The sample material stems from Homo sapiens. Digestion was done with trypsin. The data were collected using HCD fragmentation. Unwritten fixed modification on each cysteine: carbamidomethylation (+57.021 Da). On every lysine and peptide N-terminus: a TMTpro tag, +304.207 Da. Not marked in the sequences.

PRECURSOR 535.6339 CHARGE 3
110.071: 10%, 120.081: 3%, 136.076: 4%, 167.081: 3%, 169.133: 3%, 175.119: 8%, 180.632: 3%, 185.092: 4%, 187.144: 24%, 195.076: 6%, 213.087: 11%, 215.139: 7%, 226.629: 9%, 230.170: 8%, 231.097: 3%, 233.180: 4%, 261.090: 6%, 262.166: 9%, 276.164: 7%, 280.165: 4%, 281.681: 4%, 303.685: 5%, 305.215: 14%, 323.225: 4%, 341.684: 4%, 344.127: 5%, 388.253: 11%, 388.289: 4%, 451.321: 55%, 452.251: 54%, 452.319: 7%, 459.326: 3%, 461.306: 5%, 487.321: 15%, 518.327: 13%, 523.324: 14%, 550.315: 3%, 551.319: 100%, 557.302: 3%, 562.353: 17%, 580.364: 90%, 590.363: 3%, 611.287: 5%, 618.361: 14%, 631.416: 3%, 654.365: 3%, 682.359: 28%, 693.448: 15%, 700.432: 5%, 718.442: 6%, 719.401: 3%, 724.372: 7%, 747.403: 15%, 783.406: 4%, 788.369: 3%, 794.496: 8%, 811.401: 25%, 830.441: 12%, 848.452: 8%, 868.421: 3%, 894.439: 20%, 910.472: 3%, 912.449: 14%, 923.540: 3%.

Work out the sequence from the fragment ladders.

Precursor record: m/z 535.6339 | charge 3+ | neutral mass 1603.880 Da.

Beginning at water plus a proton (19.018), read the y ions from the C-terminus:
y1 451.321: +432.303 = K(+304.21)
y2 580.364: +129.043 = E
y3 693.448: +113.084 = L/I
y4 794.496: +101.048 = T
y5 923.540: +129.044 = E
Last y -> MH+ (whole peptide): 681.35 = unidentified residues

From the N-terminus, the b series, with one proton (1.007) as its origin:
b1 452.251: +451.244 = M(+15.99) with the terminal +304.21
b2 551.319: +99.068 = V
b3 682.359: +131.040 = M
b4 811.401: +129.042 = E
b5 912.449: +101.048 = T
The whole peptide (MH+ - H2O) lies 674.43 above the last b ion, matching unidentified residues

Match: M[Oxidation]VMETIEK, calculated mass 1603.881 Da. Note that the steps do not separate L from I.

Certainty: 0.99
Labelled peaks:
| m/z | ion |
|---|---|
| 551.32 | b2 |
| 580.36 | y2 |
| 451.32 | y1 |
| 452.25 | b1 |
| 682.36 | b3 |
| 811.40 | b4 |
| 187.14 | TI-CO internal |
| 894.44 | b5-H2O |
| 562.35 | y2-H2O |
| 747.40 | b4-CH4SO |
| 487.32 | b2-CH4SO |
| 693.45 | y3 |
| 523.32 | a2 |
| 618.36 | b3-CH4SO |
| 912.45 | b5 |
| 305.22 | tag ion |
| 213.09 | ET-H2O internal |
| 794.50 | y4 |
| 848.45 | b5-CH4SO |
| 215.14 | TI internal |
| 261.09 | ME internal |
| 281.68 | y2-H2O^2+ |
| 783.41 | a4 |
| 923.54 | y5 |
| 654.37 | a3 |
| 231.10 | ET internal |